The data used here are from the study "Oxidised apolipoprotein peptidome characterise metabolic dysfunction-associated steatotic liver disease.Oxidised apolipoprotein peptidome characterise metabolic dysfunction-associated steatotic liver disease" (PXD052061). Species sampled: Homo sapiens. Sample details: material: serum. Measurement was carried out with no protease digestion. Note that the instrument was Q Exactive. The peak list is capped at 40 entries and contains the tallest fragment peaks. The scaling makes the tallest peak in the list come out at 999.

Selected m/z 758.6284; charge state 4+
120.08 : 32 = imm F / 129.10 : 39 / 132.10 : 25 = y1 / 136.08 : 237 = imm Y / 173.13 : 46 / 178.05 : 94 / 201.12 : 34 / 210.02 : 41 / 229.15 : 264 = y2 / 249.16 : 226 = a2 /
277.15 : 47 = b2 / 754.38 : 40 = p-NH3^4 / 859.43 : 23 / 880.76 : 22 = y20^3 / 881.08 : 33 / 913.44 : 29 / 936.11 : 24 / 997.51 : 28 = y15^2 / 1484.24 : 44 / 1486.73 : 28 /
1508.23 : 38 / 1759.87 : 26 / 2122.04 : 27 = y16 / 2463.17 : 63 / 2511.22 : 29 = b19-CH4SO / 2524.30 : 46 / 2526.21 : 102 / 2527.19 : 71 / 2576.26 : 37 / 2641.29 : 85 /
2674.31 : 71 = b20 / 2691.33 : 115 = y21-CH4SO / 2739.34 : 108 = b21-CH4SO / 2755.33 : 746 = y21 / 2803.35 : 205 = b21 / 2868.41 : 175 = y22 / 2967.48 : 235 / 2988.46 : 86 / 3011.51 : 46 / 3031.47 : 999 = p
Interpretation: YLDDFQKKWQEEM[Oxidation]ELYRQKVEPL (0.90)
PTMs: oxidation on M13
Elemental formula: C138H207N33O42S
Mass error: +1.6 ppm
Backbone bonds with an ion: 8 of 22
Protein's organism: Homo sapiens
Precursor neutral mass: 3030.484 Da